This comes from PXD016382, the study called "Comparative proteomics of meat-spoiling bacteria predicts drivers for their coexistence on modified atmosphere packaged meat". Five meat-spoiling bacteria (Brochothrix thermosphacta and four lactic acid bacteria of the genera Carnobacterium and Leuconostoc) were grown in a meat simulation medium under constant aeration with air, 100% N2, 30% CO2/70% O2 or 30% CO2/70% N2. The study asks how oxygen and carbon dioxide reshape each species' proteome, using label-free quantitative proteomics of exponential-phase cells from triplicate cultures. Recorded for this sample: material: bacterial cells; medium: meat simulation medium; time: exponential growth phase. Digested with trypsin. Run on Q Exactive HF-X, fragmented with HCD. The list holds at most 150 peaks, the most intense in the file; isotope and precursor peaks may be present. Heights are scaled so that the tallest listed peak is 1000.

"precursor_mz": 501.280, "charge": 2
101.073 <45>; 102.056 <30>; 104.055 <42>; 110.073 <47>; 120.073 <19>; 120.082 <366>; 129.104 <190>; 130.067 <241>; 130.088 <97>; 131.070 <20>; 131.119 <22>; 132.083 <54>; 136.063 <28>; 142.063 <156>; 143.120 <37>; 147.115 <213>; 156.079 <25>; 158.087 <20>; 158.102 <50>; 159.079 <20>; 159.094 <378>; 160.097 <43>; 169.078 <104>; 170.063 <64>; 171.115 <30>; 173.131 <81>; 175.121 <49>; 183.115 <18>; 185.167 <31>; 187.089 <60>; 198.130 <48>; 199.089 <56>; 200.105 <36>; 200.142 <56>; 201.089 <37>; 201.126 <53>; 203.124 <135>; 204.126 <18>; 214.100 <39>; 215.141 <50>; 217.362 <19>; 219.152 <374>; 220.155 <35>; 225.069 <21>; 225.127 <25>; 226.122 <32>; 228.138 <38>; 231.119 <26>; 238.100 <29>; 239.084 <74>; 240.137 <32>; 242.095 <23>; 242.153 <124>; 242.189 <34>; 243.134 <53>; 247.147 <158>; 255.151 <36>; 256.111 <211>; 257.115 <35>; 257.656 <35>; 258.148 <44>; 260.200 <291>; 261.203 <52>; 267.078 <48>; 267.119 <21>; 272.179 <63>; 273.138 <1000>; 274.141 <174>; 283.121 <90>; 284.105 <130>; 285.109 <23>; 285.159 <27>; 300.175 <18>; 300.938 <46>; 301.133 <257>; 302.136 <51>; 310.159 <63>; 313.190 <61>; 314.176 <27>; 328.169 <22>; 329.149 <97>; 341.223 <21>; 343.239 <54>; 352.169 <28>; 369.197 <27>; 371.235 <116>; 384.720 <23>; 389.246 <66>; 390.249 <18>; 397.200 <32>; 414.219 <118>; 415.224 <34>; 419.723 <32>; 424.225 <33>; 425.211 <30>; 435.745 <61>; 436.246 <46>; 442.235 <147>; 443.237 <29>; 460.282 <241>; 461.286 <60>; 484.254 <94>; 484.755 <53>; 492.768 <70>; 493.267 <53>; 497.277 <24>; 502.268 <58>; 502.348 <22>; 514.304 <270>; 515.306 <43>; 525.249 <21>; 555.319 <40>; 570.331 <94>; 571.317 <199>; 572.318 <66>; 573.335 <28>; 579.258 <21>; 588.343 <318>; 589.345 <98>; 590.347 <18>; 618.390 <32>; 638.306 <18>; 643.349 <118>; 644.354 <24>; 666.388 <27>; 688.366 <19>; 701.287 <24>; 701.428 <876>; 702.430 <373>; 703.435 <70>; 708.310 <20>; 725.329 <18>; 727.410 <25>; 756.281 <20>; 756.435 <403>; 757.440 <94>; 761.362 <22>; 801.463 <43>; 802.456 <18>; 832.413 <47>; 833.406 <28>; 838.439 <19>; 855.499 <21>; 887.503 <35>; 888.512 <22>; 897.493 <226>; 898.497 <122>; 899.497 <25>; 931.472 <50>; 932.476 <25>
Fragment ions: 147.115 = y1 | 260.200 = y2 | 389.246 = y3 | 460.282 = y4 | 588.343 = y5 | 701.428 = y6 | 887.503 = y7 | 301.133 = b2 | 414.219 = b3 | 129.104 = y1-H2O | 130.088 = y1-NH3 | 242.189 = y2-H2O | 371.235 = y3-H2O | 570.331 = y5-H2O | 571.317 = y5-NH3 | 435.745 = y7-NH3²⁺ | 283.121 = b2-H2O | 284.105 = b2-NH3 | 525.249 = b4-NH3 | 725.329 = b6-NH3 | 273.138 = a2 | 492.768 = precursor-NH3²⁺ | 200.105 = int QA | 201.089 = int AE | 242.153 = int LQ | 272.179 = int WL-CO | 300.175 = int WL | 313.190 = int LQA | 314.176 = int AEL | 329.149 = int QAE | 442.235 = int LQAE | 101.073 = Imm-Q | 102.056 = Imm-E | 159.094 = Imm-W | 160.097 = Imm-W iso1 | 261.203 = y2 iso1 | 274.141 = a2 iso1 | 285.109 = b2-NH3 iso1 | 302.136 = b2 iso1 | 390.249 = y3 iso1 | 415.224 = b3 iso1 | 436.246 = y7-NH3²⁺ iso1 | 443.237 = int LQAE iso1 | 461.286 = y4 iso1 | 493.267 = precursor-NH3²⁺ iso1 | 572.318 = y5-NH3 iso1 | 589.345 = y5 iso1 | 590.347 = y5 iso2 | 702.430 = y6 iso1 | 703.435 = y6 iso2 | 888.512 = y7 iso1
Peptide matches:
1) NWLQAELK (prob. 0.99)
PTMs: none | Elemental formula: C46H72N12O13 | Monoisotopic mass: 1000.5342 Da | Matched intensity: 53% | Protein: Ribosome biogenesis GTPase YqeH (yqeH, A0AB35FXV2) | Position in protein: 139-146 | Taxon: Leuconostoc gelidum | Order taken from the database: none
Likely co-fragmented peptide: FVIEPLER (2+, m/z 501.79): 175.121 = y1 | 247.147 = b2 | 514.304 = y4 | 643.349 = y5 | 756.435 = y6 | 855.499 = y7